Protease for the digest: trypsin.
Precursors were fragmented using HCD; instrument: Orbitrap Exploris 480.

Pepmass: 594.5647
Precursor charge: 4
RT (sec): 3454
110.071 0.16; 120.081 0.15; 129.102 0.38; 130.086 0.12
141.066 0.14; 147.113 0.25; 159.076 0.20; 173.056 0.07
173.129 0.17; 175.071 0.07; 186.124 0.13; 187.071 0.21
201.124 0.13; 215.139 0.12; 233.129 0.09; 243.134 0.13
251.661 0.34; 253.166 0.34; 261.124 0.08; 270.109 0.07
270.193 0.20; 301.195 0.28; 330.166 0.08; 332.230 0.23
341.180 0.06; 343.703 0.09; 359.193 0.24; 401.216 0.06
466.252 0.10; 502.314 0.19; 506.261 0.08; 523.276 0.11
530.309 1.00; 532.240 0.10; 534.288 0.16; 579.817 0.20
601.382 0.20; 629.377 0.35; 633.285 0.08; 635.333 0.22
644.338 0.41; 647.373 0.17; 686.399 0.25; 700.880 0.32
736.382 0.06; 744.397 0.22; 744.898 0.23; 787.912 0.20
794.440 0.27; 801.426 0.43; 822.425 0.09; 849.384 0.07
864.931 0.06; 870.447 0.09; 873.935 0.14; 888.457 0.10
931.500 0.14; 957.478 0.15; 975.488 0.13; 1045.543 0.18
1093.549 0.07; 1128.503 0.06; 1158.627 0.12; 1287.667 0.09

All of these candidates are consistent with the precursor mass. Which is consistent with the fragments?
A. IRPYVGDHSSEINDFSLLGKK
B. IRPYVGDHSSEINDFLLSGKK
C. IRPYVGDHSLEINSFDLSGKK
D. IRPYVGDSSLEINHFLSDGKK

(D)
For the b and y ions, the match counts are 11 for A, 11 for B, 14 for C and 27 for D.

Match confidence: 0.99
Marked peaks: 110.071 -> imm(H), 120.081 -> imm(F), 129.102 -> y1-H2O, 130.086 -> y1-NH3, 147.113 -> y1, 173.056 -> int(GD), 173.129 -> int(SL-CO), 175.071 -> int(SS), 186.124 -> int(GK), 201.124 -> int(SL), 215.139 -> int(LE-CO), 233.129 -> int(PY-CO), 243.134 -> int(LE), 253.166 -> b2-NH3, 261.124 -> int(PY), 270.193 -> b2, 330.166 -> int(SLE), 332.230 -> y3, 343.703 -> b6^2+, 401.216 -> b7^2+, 466.252 -> y8^2+, 502.314 -> a4, 523.276 -> y9^2+, 530.309 -> b4, 532.240 -> int(PYVGD), 534.288 -> y5, 579.817 -> y10^2+, 601.382 -> a5, 629.377 -> b5, 635.333 -> y11-H2O^2+, 644.338 -> y11^2+, 647.373 -> y6, 686.399 -> b6, 700.880 -> y12^2+, 744.397 -> y13^2+, 744.898 -> y13^2+ 13C, 787.912 -> y14^2+, 794.440 -> y7, 801.426 -> b7, 864.931 -> b15^2+, 870.447 -> b8-H2O, 873.935 -> y16^2+, 888.457 -> b8, 931.500 -> y8, 957.478 -> b9-H2O, 975.488 -> b9, 1045.543 -> y9, 1158.627 -> y10, 1287.667 -> y11